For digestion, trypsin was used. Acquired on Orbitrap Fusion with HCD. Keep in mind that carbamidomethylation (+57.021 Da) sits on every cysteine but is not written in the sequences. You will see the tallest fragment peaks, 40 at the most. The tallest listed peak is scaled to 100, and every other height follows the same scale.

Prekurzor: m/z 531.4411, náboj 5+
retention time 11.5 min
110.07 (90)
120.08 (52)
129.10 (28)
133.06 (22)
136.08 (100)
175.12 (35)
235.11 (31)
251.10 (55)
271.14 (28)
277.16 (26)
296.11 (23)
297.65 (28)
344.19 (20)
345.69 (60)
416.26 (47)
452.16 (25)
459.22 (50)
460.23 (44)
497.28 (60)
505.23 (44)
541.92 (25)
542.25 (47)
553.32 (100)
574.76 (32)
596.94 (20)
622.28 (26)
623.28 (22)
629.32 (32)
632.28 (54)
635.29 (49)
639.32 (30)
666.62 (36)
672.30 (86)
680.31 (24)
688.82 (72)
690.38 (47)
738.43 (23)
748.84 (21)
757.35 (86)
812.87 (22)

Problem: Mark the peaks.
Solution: {"y1 +R": 175.12, "y3 +QL": 416.26, "y4 +H": 553.32, "y4 2+": 277.16, "y5 +H": 690.38, "y5 2+": 345.69, "y7 2+ +ND": 460.23, "y9 2+ +ND": 574.76, "y10 2+ +D": 632.28, "y11 2+ +L": 688.82, "y12 2+ +H": 757.35, "y12 3+": 505.23, "y14 3+ +FQ": 596.94, "y15 3+ +D": 635.29, "b2 +TK[GG]": 344.19, "b3 +D": 459.22, "b4 +Y": 622.28, "y10-H2O 2+": 623.28, "y11-NH3 2+": 680.31, "y12-NH3 2+": 748.84, "y13-NH3 2+": 812.87, "imm. H": 110.07, "imm. F": 120.08, "imm. Y": 136.08}

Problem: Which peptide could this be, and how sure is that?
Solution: TK[GG]DYQDFQHLDNDNDHHQLR
Chance of being right: 0.99

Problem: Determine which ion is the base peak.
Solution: That peak, m/z 553.32, is y4: the last 4 residues (HQLR), charge 1+.

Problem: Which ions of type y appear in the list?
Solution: y1, y3, y4, y5, y7, y9, y10, y11, y12, y14 and y15.